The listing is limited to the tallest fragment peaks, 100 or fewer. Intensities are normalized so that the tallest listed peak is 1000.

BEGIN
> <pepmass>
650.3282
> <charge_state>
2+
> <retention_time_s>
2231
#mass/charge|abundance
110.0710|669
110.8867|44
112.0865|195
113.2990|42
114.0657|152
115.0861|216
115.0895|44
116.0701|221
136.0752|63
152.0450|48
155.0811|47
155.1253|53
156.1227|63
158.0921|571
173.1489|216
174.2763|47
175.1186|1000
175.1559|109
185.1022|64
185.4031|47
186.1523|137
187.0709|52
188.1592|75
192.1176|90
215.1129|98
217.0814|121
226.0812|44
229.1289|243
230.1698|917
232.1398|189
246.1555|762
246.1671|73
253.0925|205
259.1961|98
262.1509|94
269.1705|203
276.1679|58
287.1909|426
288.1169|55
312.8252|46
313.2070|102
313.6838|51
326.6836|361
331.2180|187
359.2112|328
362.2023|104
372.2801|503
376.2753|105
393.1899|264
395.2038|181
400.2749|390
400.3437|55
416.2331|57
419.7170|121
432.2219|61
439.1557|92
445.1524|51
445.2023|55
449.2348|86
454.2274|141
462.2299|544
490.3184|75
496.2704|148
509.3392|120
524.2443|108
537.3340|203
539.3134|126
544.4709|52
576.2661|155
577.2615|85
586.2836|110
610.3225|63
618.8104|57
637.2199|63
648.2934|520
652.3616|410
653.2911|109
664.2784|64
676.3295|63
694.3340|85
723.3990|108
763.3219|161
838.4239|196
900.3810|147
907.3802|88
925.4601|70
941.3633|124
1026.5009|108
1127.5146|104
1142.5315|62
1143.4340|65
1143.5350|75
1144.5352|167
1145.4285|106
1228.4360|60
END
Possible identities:
* [TMT6plex]-GIHDADSEAR - 0.99
Mods: a TMT 6/10/11-plex tag on the N-terminus
Molecular formula: C50[13C]4H87N16[15N]O20
Monoisotopic mass: 1298.6418 Da
Intensity explained: 58%
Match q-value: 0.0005
Source protein: CLIP-associating protein 1 (CLASP1, Q7Z460)
Residues: 494-503
Observed mass: 1298.642 Da
Ion assignments: 175.1186 = y1; 246.1555 = y2; 462.2299 = y4; 577.2615 = y5; 648.2934 = y6; 763.3219 = y7; 900.3810 = y8; 287.1909 = b1; 400.2749 = b2; 537.3340 = b3; 652.3616 = b4; 723.3990 = b5; 362.2023 = b5++; 838.4239 = b6; 419.7170 = b6++; 925.4601 = b7; 158.0921 = y1-NH3; 229.1289 = y2-NH3; 445.2023 = y4-NH3; 454.2274 = b7-H2O++; 259.1961 = a1; 372.2801 = a2; 509.3392 = a3; 187.0709 = internal DA; 217.0814 = internal SE; 253.0925 = internal HD; 288.1169 = internal SEA; 439.1557 = internal HDAD; 110.0710 = imm H; 112.0865 = imm R-NH3; 230.1698 = tag ion

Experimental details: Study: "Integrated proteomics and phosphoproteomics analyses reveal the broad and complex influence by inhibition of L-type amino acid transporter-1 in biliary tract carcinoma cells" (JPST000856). Origin (species): Homo sapiens. Digestion protease: trypsin. The experiment used Q Exactive as its mass spectrometer.